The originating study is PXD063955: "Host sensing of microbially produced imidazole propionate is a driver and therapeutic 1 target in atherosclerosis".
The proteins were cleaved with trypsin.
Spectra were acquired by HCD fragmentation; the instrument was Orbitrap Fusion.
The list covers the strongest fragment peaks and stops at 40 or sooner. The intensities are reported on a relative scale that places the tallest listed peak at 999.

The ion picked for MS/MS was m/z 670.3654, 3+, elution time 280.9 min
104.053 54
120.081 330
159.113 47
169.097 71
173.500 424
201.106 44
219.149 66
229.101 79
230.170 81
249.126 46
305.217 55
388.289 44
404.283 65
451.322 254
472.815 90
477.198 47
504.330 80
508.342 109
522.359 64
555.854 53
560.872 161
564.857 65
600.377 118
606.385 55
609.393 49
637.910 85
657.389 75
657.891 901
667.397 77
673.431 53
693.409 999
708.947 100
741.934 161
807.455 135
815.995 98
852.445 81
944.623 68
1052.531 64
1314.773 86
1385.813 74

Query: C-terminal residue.
Methionine (M).

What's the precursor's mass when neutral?
Take the m/z, subtract 1.00728, multiply what remains by 3, and you get 2008.074 Da.

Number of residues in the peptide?
Length: 16 residues.

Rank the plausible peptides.
(tmtpro)-RVIISAPSADAPMFVM
Assignment confidence: high

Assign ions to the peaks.
y2+	249.126
b6+	944.623
b6++	472.815
b8++	564.857
b9++	600.377
b10+	1314.773
b10++	657.891
b11+	1385.813
b11++	693.409
b12++	741.934
b13++	807.455
b8-H2O++	555.854
internal-AP	169.097
internal-PM-CO	201.106
internal-PM	229.101
M immonium	104.053
F immonium	120.081
intact tag	305.217

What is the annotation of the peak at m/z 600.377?
You are looking at b9++ at m/z 600.377, which corresponds to the first 9 residues (RVIISAPSA), charge 2+.

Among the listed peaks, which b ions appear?
b6, b8, b9, b10, b11, b12 and b13.

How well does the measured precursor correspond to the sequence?
The calculated m/z is 670.3676, so the error is -3.3 ppm.

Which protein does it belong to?
Glyceraldehyde-3-phosphate dehydrogenase (Gapdh, P16858), residues 116 to 131; the same sequence is also encoded elsewhere (other genes: 4).